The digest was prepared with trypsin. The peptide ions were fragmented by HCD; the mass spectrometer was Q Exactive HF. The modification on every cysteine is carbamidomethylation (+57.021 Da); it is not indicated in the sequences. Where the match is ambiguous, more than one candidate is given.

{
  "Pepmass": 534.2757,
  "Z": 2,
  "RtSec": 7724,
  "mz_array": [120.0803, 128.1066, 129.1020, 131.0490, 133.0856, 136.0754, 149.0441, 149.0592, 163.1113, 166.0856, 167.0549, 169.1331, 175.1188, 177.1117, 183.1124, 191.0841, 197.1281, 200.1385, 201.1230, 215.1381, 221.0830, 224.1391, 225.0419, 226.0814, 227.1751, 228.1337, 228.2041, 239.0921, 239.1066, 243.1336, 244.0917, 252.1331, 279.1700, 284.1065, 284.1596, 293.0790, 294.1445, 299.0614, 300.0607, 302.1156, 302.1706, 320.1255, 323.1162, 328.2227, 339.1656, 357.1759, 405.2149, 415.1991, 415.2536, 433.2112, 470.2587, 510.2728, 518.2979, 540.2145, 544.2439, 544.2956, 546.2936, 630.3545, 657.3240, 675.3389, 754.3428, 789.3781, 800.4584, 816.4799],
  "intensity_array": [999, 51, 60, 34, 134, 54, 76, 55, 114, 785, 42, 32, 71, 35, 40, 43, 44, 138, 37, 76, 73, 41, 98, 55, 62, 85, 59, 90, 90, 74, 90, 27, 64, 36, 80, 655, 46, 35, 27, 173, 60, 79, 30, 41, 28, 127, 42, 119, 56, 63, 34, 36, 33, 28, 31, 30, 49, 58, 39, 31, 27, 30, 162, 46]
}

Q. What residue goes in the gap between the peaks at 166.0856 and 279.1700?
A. The gap comes to 113.0844. The residue that fits is leucine or isoleucine (L/I), residue mass 113.0841.

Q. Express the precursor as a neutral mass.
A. It is 1066.537 Da, since (m/z − 1.00728) × 2 gives that value.

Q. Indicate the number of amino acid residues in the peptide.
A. It contains 9 residues.

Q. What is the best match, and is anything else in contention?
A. MSTLLENIF [very high]

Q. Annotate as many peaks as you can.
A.
ion	m/z
immonium F	120.0803
y(1)	166.0856
a(2)	191.0841
internal TL-H2O	197.1281
internal NI-CO	200.1385
internal TL	215.1381
internal EN-H2O	226.0814
internal LL	227.1751
internal NI	228.1337
internal LE	243.1336
internal EN	244.0917
y(2)	279.1700
internal STL-H2O	284.1596
b(3)-H2O	302.1156
internal STL	302.1706
b(3)	320.1255
internal TLL	328.2227
internal LEN-H2O	339.1656
internal LEN	357.1759
a(4)	405.2149
b(4)-H2O	415.1991
internal STLL	415.2536
b(4)	433.2112
internal LLEN	470.2587
a(5)	518.2979
b(5)	546.2936
b(6)-H2O	657.3240
b(6)	675.3389
b(7)	789.3781

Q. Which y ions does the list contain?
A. y1 and y2.

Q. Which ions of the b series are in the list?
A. b3, b4, b5, b6 and b7.

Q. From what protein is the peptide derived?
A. Filaggrin (FLG, P20930), residues 1 to 9.